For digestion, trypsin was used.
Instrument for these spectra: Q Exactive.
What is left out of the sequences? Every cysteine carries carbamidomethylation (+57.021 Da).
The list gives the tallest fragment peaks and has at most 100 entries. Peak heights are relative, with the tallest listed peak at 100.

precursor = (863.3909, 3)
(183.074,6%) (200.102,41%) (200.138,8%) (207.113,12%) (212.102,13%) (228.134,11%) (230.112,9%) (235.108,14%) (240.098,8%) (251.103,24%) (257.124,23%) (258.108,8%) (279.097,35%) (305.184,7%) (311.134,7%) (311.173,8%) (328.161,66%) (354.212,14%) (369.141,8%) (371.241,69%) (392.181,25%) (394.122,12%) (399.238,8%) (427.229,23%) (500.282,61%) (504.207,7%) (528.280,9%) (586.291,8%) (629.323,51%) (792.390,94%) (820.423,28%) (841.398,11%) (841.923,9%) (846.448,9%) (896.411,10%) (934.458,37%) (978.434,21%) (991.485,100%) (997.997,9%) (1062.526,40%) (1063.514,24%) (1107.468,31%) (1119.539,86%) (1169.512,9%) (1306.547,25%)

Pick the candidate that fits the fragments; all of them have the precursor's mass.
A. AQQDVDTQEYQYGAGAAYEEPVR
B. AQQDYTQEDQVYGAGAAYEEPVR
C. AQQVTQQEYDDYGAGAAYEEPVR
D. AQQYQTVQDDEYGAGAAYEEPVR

C, peptide AQQVTQQEYDDYGAGAAYEEPVR. Matching the b and y ions to the spectrum gives 11 for A, 11 for B, 13 for C and 11 for D.

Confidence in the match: high
Annotated peaks: 371.24 y3+, 500.28 y4+, 629.32 y5+, 792.39 y6+, 934.46 y8+, 991.49 y9+, 1062.53 y10+, 1119.54 y11+, 200.10 b2+, 328.16 b3+, 427.23 b4+, 528.28 b5+, 1306.55 b11+, 354.21 y3-NH3+, 183.07 b2-NH3+, 311.13 b3-NH3+, 896.41 b8-NH3+, 200.14 internal-QV-CO, 207.11 internal-AY-CO, 212.10 internal-TQ-H2O, 228.13 internal-QV, 230.11 internal-TQ, 235.11 internal-AY, 240.10 internal-QE-H2O, 251.10 internal-YD-CO, 257.12 internal-QQ, 258.11 internal-QE, 279.10 internal-YD, 394.12 internal-YDD